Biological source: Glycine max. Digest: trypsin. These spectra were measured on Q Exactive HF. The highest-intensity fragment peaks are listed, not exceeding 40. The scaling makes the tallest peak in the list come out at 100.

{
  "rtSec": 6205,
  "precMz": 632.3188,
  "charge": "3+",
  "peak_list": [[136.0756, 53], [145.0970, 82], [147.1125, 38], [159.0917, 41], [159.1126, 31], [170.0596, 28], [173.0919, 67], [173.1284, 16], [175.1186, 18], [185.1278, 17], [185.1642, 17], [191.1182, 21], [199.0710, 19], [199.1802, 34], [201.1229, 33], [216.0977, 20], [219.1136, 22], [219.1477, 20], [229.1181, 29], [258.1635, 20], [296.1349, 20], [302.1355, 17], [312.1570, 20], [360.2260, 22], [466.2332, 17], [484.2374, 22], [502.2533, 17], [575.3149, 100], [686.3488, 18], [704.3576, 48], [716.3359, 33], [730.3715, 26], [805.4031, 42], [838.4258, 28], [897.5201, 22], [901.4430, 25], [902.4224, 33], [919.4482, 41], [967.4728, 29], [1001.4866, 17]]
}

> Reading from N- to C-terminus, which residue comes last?
K = lysine.

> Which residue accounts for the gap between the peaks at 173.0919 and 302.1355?
Gap 129.0436: glutamate (E), residue mass 129.0426.

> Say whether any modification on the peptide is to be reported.
No, none to report.

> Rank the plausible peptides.
TAESLVEFVNTEGGTNVK (99%)

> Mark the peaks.
ion	m/z
y6	575.3149
a2	145.0970
b2	173.0919
y7	704.3576
y8	805.4031
y9	919.4482
y1	147.1125
internal SL	201.1229
y9-NH3	902.4224
internal VE	229.1181
b7	730.3715
y9-H2O	901.4430
y3	360.2260
b5-H2O	484.2374
internal NT	216.0977
y7-H2O	686.3488
b3	302.1355
b5	502.2533
y10-NH3	1001.4866
internal SL-CO	173.1284

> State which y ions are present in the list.
y1, y3, y6, y7, y8 and y9.

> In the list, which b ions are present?
b2, b3, b5 and b7.